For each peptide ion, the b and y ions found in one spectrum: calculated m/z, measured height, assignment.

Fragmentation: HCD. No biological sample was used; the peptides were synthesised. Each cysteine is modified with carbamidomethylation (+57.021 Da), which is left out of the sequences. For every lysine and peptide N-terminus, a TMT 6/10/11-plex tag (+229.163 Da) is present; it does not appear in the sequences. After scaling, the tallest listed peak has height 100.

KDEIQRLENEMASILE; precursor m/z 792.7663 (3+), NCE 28
148.060 , 17 y1
261.145 , 77 y2
351.731 , 11 b2++
374.229 , 5 y3
416.252 , 2 b3++
461.261 , 3 y4
472.794 , 2 b4++
532.298 , 2 y5
614.874 , 2 b6++
671.416 , 2 b7++
702.455 , 2 b2
735.938 , 5 b8++
857.480 , 8 b10++
923.001 , 16 b11++
958.519 , 31 b12++
1002.035 , 89 b13++
1058.577 , 100 b14++
1115.119 , 12 b15++

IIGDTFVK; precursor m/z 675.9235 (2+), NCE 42
343.254 , 100 b1
376.276 , 77 y1
456.338 , 28 b2
475.344 , 30 y2
513.360 , 17 b3
622.413 , 26 y3
628.387 , 70 b4
723.460 , 42 y4
729.434 , 21 b5
876.503 , 25 b6
895.509 , 26 y6
975.571 , 13 b7
1008.593 , 24 y7

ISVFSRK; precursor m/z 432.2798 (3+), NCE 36
266.692 , 5 y2++
310.208 , 6 y3++
343.254 , 31 b1
376.276 , 70 y1
383.742 , 6 y4++
430.286 , 91 b2
433.276 , 6 y5++
460.282 , 21 b6++
476.793 , 45 y6++
529.355 , 100 b3
532.377 , 1 y2
619.409 , 4 y3
676.423 , 30 b4
763.455 , 13 b5
766.477 , 5 y4
865.546 , 1 y5
952.578 , 14 y6

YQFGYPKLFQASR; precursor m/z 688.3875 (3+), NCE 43
175.119 , 100 y1
262.151 , 13 y2
333.188 , 11 y3
393.234 , 62 b1
461.247 , 12 y4
521.292 , 68 b2
588.359 , 28 y8++
608.315 , 15 y5
668.361 , 20 b3
669.890 , 5 y9++
671.882 , 29 b7++
698.401 , 11 y10++
721.399 , 13 y6
725.382 , 52 b4
728.424 , 14 b8++
771.935 , 11 y11++
801.958 , 7 b9++
835.964 , 7 y12++
865.987 , 4 b10++
888.445 , 25 b5
901.506 , 2 b11++
945.022 , 9 b12++
1078.657 , 3 y7
1175.710 , 14 y8
1338.773 , 2 y9
1395.795 , 5 y10
1542.863 , 3 y11

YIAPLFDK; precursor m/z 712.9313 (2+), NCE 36
376.276 , 54 y1
393.234 , 67 b1
491.303 , 11 y2
506.318 , 62 b2
577.355 , 64 b3
638.371 , 23 y3
751.455 , 11 y4
787.492 , 11 b5
848.508 , 100 y5
919.545 , 50 y6
934.560 , 9 b6
1032.629 , 28 y7
1049.587 , 19 b7

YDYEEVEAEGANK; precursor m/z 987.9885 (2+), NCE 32
376.276 , 34 y1
393.234 , 28 b1
490.319 , 29 y2
508.260 , 100 b2
561.356 , 15 y3
618.377 , 62 y4
671.324 , 20 b3
747.420 , 27 y5
800.366 , 38 b4
818.457 , 48 y6
929.409 , 59 b5
947.500 , 40 y7
1028.477 , 37 b6
1046.568 , 27 y8
1157.520 , 50 b7
1175.611 , 23 y9
1228.557 , 22 b8
1304.653 , 13 y10
1357.600 , 32 b9
1414.621 , 11 b10
1467.716 , 34 y11
1485.658 , 11 b11
1582.743 , 16 y12
1599.701 , 9 b12

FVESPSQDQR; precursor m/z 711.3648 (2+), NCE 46
175.119 , 38 y1
303.178 , 100 y2
377.239 , 53 b1
418.204 , 2 y3
476.307 , 24 b2
546.263 , 1 y4
605.350 , 31 b3
633.295 , 1 y5
692.382 , 15 b4
730.348 , 4 y6
817.380 , 5 y7
876.466 , 1 b6
946.422 , 1 y8
1045.491 , 1 y9

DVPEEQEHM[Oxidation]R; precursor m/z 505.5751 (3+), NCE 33
175.119 , 8 y1
230.110 , 5 y3++
294.632 , 1 y4++
322.154 , 6 y2
345.197 , 16 b1
358.661 , 2 y5++
423.182 , 3 y6++
444.266 , 100 b2
459.213 , 13 y3
536.230 , 4 y8++
541.318 , 2 b3
588.256 , 13 y4
597.285 , 5 b8++
670.361 , 47 b4
670.803 , 1 b9++
716.314 , 7 y5
799.404 , 20 b5
845.357 , 5 y6
927.462 , 3 b6
974.400 , 2 y7
1056.505 , 4 b7